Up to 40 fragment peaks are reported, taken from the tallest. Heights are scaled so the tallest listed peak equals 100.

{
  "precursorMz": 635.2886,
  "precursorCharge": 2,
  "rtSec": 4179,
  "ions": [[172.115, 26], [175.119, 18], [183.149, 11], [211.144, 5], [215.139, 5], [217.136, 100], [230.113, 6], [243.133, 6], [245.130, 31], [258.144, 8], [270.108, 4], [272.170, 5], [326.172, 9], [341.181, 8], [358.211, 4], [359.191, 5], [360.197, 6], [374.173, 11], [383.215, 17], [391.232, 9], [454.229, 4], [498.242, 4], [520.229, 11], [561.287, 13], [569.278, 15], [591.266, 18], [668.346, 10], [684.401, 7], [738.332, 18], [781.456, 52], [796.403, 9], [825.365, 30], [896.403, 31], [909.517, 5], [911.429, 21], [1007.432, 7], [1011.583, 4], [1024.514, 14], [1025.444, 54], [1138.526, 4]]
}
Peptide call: MIEASFAC[Carbamidomethyl]ANR (prob. 99%)
Modified residues: carbamidomethylation on C8 | Share of listed intensity explained: 56% | Bonds covered: 9 of 10 | Observed mass: 1268.563 Da | Residues the ladder does not order: A9-N10
Matched peaks: [(175.119, "y1"), (215.139, "int. IE-CO"), (217.136, "a2"), (243.133, "int. IE"), (245.130, "b2"), (360.197, "y3"), (374.173, "b3"), (520.229, "y4"), (591.266, "y5"), (738.332, "y6"), (825.365, "y7"), (896.403, "y8"), (1007.432, "y9-H2O"), (1025.444, "y9"), (1138.526, "y10")]
Probably co-isolated: FPLDQVADAHR/2 at m/z 634.82, with b3 358.211, y3 383.215, y4 498.242, y5 569.278, y6 668.346, y7 796.403, y8 911.429, y9 1024.514

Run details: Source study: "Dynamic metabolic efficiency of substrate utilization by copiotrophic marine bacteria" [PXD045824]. Species listed for the study: Alteromonas macleodii and Ruegeria pomeroyi DSS-3. Peptides were produced with trypsin as the protease. For these measurements the instrument was Orbitrap Fusion.